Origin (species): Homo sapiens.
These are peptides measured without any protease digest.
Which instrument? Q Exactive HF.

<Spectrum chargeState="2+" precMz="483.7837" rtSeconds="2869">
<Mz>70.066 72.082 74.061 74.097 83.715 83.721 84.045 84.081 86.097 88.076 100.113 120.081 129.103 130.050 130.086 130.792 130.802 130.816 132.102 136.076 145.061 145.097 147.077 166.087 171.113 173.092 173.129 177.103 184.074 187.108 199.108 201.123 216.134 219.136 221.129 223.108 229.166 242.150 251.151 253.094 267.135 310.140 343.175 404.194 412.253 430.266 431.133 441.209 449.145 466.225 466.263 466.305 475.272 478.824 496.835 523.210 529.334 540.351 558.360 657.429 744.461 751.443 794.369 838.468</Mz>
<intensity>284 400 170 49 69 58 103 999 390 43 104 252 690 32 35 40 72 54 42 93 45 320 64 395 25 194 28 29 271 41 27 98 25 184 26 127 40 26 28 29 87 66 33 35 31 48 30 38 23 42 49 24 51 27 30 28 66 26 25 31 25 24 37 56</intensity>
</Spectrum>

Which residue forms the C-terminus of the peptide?
Phenylalanine, F.

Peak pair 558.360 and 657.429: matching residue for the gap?
The distance between the peaks is 99.069, which fits the residue mass of valine (V), 99.068.

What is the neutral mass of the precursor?
965.553 Da. Working: subtract the proton mass 1.00728 from the m/z, then multiply by 2.

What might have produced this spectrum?
KSTKLVSGF
ID confidence: confident

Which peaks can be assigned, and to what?
imm. K-NH3 = 84.081 | imm. V = 72.082 | y1 = 166.087 | imm. L/I = 86.097 | imm. F = 120.081 | imm. T = 74.061 | y2 = 223.108 | y3 = 310.140 | y8 = 838.468 | p-NH3++ = 475.272 | int STKL = 430.266 | b6 = 657.429 | b2-NH3 = 199.108 | b5-H2O = 540.351 | b5 = 558.360 | b2 = 216.134 | b7 = 744.461

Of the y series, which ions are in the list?
y1, y2, y3 and y8.

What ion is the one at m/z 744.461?
m/z 744.461 is labelled b7, which refers to the first 7 residues (KSTKLVS), charge 1+.

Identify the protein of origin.
Zinc finger protein 671 (ZNF671, Q8TAW3), residues 270 to 278.

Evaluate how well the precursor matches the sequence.
Theoretical m/z = 483.7846, thus error = -1.8 ppm.